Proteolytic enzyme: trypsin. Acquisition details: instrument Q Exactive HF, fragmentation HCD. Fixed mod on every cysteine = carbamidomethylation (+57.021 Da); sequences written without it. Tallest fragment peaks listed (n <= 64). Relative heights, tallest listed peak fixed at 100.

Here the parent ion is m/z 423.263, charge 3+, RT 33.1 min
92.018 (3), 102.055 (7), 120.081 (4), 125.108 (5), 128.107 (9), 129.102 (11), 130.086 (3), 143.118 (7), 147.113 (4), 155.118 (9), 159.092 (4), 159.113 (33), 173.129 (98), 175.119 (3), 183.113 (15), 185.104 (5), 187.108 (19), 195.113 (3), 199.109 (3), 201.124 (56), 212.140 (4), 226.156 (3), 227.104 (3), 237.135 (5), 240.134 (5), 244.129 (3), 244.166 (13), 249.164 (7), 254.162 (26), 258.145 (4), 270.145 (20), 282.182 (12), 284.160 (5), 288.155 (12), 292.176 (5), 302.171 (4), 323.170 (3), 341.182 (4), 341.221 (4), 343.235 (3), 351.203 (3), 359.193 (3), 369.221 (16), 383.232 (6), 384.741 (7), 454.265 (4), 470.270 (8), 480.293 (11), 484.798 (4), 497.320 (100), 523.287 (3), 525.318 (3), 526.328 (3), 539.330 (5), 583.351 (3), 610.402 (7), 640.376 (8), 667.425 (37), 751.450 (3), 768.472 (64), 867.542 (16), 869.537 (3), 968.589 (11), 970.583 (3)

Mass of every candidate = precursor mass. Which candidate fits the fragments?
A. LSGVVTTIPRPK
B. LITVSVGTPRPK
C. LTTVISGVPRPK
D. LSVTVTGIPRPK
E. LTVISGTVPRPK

D, sequence LSVTVTGIPRPK. For the b and y ions, the match counts are 7 for A, 4 for B, 4 for C, 12 for D and 4 for E.

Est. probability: 99%
Ion assignments:
147.113 → y1
244.166 → y2
497.320 → y4
249.164 → y4^2+
610.402 → y5
667.425 → y6
768.472 → y7
384.741 → y7^2+
867.542 → y8
968.589 → y9
484.798 → y9^2+
201.124 → b2
129.102 → y1-18
130.086 → y1-17
226.156 → y2-18
480.293 → y4-17
751.450 → y7-17
183.113 → b2-18
282.182 → b3-18
383.232 → b4-18
583.351 → b6-18
173.129 → a2
159.113 → int. SV-28
187.108 → int. SV
240.134 → int. VTG-18
254.162 → int. PR
258.145 → int. VTG
270.145 → int. SVT-18
284.160 → int. TVT-18
288.155 → int. SVT
302.171 → int. TVT
359.193 → int. TVTG